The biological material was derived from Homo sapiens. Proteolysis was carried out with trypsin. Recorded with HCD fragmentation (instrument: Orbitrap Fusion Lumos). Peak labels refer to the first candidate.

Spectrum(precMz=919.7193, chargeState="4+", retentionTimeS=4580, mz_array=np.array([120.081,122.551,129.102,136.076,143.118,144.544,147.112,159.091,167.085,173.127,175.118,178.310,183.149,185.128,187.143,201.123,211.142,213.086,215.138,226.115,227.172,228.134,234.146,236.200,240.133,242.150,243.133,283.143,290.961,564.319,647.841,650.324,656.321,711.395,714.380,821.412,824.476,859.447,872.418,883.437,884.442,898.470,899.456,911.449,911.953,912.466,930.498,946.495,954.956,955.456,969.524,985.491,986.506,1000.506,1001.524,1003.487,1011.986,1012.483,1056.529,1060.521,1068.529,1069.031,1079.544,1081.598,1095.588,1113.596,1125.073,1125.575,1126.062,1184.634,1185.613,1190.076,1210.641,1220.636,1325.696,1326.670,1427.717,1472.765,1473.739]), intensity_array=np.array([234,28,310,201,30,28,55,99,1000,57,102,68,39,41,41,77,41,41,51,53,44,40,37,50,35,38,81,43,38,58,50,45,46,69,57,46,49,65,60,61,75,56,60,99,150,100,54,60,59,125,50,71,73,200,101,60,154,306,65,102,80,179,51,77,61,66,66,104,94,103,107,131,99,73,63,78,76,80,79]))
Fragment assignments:
1012.483: y17(2+)
120.081: immonium F
136.076: immonium Y
1000.506: b10
1069.031: y18(2+)
911.953: y15(2+)+i
1190.076: y20(2+)
955.456: y16(2+)+i
1125.575: y19(2+)
1184.634: b12
175.118: y1
1060.521: y18-NH3(2+)
911.449: y15(2+)
1210.641: y10
1472.765: y12
1081.598: y9
711.395: y5
1113.596: b11
1325.696: y11
883.437: b9-H2O
1095.588: b11-H2O
1003.487: y17-H2O(2+)
954.956: y16(2+)
564.319: y4
824.476: y6
Matches:
* KPPTFGDASVIALELLN[Deamidated]SGYEFDEGSIIFNKFR | 0.35
* KPPTFGDASVIALELLNSGYEFDEGSIIFNKFR isolated at M+1 | 0.30
* other | 0.35
Deamidation and a 13C precursor both add about 1 Da.
Precursor neutral mass: 3674.848 Da